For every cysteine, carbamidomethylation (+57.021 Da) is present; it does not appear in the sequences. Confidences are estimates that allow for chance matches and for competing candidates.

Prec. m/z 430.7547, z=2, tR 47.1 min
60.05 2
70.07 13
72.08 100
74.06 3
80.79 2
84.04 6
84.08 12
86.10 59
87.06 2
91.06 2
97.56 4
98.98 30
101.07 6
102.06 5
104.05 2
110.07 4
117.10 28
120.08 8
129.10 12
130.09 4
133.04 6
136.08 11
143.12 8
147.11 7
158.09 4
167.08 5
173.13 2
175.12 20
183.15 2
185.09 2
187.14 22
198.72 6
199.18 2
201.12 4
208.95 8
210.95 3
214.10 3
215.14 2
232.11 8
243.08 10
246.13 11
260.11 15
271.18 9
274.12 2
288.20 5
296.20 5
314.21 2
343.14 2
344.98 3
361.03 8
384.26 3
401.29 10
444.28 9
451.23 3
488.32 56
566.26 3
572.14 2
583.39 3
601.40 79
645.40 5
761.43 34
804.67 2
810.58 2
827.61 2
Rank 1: VCLSLLR
How sure: very high
Modified residues: only the fixed ones | Precursor error: -0.1 ppm | Share of listed intensity explained: 62% | Protein match: E2 NEDD8-conjugating enzyme (G4VHA9) | Protein's organism: Schistosoma mansoni
Matched peaks: 175.12: y1, 288.20: y2, 401.29: y3, 488.32: y4, 601.40: y5, 761.43: y6, 260.11: b2, 158.09: y1-NH3, 271.18: y2-NH3, 384.26: y3-NH3, 583.39: y5-H2O, 232.11: a2, 173.13: LS-CO internal, 201.12: LS internal, 246.13: CL-CO internal, 274.12: CL internal, 296.20: LSL-H2O internal, 314.21: LSL internal, 60.05: imm(S), 72.08: imm(V), 86.10: imm(L/I), 133.04: imm(C(cam))

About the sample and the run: The origin of the sample is Schistosoma mansoni. Experimental condition: material: esophageal fragment; time: adult, 45 days after mouse infection. Proteins were digested with trypsin.